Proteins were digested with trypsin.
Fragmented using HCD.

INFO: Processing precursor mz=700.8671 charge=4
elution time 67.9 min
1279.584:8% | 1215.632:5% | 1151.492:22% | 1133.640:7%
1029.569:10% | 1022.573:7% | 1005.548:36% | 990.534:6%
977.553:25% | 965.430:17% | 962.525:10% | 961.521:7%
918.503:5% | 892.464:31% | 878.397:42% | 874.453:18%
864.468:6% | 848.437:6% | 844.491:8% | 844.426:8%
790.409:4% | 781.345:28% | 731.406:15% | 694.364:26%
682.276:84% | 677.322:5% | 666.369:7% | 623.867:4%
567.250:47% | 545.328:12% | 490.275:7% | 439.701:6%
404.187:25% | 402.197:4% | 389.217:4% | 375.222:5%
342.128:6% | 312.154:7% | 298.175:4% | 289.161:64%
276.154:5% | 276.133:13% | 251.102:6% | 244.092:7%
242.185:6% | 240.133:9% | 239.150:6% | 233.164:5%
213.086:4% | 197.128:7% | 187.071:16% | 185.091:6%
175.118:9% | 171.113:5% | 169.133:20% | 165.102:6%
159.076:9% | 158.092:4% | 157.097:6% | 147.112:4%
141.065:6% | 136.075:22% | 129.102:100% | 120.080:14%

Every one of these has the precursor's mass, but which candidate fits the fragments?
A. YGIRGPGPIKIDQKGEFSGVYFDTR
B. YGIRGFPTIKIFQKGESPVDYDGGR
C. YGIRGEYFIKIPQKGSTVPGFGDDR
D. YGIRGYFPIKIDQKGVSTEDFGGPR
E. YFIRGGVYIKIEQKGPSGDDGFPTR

B, sequence YGIRGFPTIKIFQKGESPVDYDGGR.

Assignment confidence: 99%
What each peak is: {"682.28": "y6", "289.16": "y3", "567.25": "y5", "878.40": "y8", "1005.55": "b9", "892.46": "b8", "781.35": "y7", "694.36": "b6", "404.19": "y4", "977.55": "a9", "1151.49": "y11", "136.08": "imm. Y", "169.13": "internal PV-CO", "874.45": "b8-H2O", "965.43": "y9", "187.07": "internal GE", "120.08": "imm. F", "276.13": "internal FQ", "159.08": "internal GE-CO", "175.12": "y1", "1279.58": "y12", "312.15": "internal PVD", "197.13": "internal PV", "490.28": "b4", "1133.64": "b10", "666.37": "a6", "864.47": "a8", "439.70": "y8++", "185.09": "internal SP", "157.10": "internal SP-CO", "242.19": "internal IK", "171.11": "internal GI", "918.50": "b16++", "389.22": "internal IFQ", "402.20": "internal KGES", "623.87": "b11++", "158.09": "y1-NH3"}